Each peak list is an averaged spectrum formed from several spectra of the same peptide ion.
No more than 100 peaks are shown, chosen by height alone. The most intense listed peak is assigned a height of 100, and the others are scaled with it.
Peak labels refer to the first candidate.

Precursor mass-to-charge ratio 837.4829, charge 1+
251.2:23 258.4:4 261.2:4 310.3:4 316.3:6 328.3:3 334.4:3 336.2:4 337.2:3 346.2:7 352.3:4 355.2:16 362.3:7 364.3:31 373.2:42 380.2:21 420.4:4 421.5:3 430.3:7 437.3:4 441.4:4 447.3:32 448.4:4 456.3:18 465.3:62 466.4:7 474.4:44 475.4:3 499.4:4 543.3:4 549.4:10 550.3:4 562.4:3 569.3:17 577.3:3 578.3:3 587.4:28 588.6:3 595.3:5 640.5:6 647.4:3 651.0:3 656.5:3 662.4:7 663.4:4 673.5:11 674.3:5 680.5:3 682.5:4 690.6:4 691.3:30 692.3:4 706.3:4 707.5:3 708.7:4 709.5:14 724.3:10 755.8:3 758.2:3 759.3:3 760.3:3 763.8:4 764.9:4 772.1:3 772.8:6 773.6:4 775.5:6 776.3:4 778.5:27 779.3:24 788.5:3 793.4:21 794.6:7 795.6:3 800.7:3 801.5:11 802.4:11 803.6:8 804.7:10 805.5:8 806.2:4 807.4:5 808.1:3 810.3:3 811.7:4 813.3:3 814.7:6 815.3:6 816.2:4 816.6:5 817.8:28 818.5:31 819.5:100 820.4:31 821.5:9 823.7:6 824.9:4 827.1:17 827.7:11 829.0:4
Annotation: 819.5 prec-H2O, 465.3 b4, 474.4 y4, 373.2 y3, 447.3 b4-H2O, 364.3 b3, 691.3 b6, 587.4 y5, 251.2 b2, 456.3 y4-H2O, 569.3 y5-H2O, 355.2 y3-H2O, 673.5 b6-H2O, 466.4 b4+i, 448.4 b4-H2O+i, 692.3 b6+i, 588.6 y5+i, 475.4 y4+i
Proposed sequence: LHITPEK
Confidence: very high, 99%
Mods: none
Monoisotopic mass: 836.4756 Da
Backbone bonds with an ion: 4 of 6
Organism: Rattus norvegicus

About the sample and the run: The sample originates from Rattus norvegicus. The spectra were recorded with CID fragmentation. Fragments were measured at unit resolution, so match them within 0.5 m/z.